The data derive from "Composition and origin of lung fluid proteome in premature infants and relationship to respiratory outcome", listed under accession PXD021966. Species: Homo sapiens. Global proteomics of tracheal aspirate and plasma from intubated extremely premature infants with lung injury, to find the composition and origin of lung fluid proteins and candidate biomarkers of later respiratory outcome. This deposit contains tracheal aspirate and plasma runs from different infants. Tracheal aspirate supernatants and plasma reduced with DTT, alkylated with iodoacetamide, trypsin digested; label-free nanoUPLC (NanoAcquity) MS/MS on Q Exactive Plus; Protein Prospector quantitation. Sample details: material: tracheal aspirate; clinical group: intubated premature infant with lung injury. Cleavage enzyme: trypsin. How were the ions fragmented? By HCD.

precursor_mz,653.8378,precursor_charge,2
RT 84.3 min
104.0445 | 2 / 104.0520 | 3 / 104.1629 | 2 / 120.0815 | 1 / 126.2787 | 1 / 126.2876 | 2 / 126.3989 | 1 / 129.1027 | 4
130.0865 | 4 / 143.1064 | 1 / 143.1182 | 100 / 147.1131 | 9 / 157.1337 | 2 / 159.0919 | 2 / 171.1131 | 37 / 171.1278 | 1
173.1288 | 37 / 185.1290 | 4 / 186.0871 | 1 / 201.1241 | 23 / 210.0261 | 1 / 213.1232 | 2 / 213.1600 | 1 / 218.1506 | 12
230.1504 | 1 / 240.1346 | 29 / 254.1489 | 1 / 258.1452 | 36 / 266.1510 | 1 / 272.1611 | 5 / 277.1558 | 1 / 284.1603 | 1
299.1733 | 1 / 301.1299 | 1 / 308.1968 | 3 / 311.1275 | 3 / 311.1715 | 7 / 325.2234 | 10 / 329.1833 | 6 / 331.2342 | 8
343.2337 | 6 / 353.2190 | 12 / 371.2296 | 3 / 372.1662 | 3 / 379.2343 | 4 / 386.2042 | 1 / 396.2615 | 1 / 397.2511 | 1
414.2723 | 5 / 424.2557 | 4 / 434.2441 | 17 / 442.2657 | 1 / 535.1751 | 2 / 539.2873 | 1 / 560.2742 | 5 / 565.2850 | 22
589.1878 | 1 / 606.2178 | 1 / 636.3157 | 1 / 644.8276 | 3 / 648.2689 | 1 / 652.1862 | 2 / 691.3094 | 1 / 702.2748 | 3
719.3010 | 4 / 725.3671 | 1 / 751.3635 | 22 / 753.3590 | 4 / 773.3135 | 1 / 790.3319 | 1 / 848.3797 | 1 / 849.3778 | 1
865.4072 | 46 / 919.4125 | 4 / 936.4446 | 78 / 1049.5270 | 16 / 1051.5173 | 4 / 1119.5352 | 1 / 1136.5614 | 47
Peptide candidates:
- GISLANWMCLAK, 99%
Mods: none
Molecular formula: C58H95N15O15S2
Precursor mass error: +2.8 ppm
Explained intensity: 83%
Protein match: Lysozyme C (LYZ, P61626)
Residues: 40-51
Organism: Homo sapiens
Peak annotations:
104.0520 immonium M
129.1027 y1-H2O
130.0865 y1-NH3
143.1182 a2
147.1131 y1
157.1337 internal LA-CO
159.0919 immonium W
171.1131 b2
185.1290 internal LA
186.0871 internal AN
201.1241 y2-NH3
218.1506 y2
230.1504 a3
240.1346 b3-H2O
254.1489 internal SLA-H2O
258.1452 b3
272.1611 internal SLA
299.1733 internal LAN
301.1299 internal NW
331.2342 y3
343.2337 a4
353.2190 b4-H2O
371.2296 b4
372.1662 internal ANW
386.2042 internal SLAN
414.2723 a5
424.2557 b5-H2O
434.2441 y4
442.2657 b5
539.2873 b6-NH3
560.2742 y10-NH3++
565.2850 y5
644.8276 p-H2O++
725.3671 b7-NH3
751.3635 y6
848.3797 y7-NH3
865.4072 y7
919.4125 y8-NH3
936.4446 y8
1049.5270 y9
1119.5352 y10-NH3
1136.5614 y10